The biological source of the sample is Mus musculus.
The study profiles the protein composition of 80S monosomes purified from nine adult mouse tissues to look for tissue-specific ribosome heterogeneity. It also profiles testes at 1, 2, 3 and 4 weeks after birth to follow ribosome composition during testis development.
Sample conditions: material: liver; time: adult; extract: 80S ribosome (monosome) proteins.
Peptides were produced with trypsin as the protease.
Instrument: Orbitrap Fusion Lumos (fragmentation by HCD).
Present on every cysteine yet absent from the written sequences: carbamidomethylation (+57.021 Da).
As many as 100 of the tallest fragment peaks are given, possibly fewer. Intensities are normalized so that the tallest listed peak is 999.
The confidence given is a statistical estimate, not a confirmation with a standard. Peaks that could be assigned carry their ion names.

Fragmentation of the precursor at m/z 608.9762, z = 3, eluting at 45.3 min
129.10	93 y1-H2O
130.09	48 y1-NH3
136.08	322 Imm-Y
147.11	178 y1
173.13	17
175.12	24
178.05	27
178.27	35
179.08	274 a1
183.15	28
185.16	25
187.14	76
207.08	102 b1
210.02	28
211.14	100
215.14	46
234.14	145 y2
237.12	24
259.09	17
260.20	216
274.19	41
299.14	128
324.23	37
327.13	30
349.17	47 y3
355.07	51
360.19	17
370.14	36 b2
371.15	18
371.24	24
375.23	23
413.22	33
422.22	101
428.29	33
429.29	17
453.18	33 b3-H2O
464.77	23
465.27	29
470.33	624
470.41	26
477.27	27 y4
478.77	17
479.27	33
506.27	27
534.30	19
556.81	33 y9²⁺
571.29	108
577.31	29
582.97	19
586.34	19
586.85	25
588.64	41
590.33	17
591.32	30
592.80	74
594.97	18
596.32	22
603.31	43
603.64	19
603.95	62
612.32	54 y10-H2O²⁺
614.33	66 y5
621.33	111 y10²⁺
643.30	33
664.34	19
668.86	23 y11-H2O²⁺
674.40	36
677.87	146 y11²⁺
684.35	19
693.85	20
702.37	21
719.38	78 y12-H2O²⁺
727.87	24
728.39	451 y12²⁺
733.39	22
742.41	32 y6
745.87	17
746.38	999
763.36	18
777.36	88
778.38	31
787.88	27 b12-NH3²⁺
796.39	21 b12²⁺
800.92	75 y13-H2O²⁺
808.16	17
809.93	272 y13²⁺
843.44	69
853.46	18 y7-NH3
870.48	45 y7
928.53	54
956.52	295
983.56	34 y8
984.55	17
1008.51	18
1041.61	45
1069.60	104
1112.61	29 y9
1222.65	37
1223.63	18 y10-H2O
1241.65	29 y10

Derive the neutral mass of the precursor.
1823.907 Da = 3 × (m/z − 1.00728).

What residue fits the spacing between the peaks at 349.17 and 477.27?
The separation is 128.10, consistent with lysine (K) at residue mass 128.09.

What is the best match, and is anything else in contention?
(+43.01)-YYTLEEIQKHKDSK (probable, 85%)

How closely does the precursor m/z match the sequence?
A theoretical m/z of 608.9757 puts the error at +0.8 ppm.